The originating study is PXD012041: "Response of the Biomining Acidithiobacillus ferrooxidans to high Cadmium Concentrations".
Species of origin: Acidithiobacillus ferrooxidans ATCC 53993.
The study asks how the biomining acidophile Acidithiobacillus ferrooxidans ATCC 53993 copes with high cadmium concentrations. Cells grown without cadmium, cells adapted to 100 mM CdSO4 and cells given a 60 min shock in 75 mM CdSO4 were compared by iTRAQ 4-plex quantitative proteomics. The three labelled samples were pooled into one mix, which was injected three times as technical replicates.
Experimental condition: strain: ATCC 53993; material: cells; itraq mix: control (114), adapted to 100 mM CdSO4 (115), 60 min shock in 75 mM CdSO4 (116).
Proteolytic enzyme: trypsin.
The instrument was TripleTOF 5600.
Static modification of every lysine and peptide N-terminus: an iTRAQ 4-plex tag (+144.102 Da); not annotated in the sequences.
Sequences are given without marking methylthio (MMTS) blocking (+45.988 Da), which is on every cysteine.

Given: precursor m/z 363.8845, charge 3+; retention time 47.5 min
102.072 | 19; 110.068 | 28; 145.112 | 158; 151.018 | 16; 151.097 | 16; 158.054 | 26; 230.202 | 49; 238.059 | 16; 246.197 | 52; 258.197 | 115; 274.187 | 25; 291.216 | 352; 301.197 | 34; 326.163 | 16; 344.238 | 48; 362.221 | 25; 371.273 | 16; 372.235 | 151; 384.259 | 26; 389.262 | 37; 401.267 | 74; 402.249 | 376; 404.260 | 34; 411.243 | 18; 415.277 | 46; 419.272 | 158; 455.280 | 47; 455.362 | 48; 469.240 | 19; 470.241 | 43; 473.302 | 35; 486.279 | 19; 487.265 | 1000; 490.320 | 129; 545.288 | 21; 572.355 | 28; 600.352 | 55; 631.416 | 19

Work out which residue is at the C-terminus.
K, lysine.

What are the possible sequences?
{"LNDLAQK": "high"}

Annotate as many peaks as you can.
145.11 [cleaved tag] | 230.20 [a1] | 258.20 [b1] | 274.19 [y1-NH3] | 291.22 [y1] | 344.24 [a2] | 372.24 [b2] | 401.27 [y2-H2O] | 402.25 [y2-NH3] | 419.27 [y2] | 470.24 [b3-NH3] | 487.27 [b3] | 490.32 [y3] | 572.36 [a4] | 600.35 [b4]

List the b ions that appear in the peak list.
b1, b2, b3 and b4.

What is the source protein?
Dihydroxy-acid dehydratase (ilvD, A0A2W1KKA0), residues 292 to 298.

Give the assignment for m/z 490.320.
m/z 490.320: y3, the last 3 residues (AQK), charge 1+.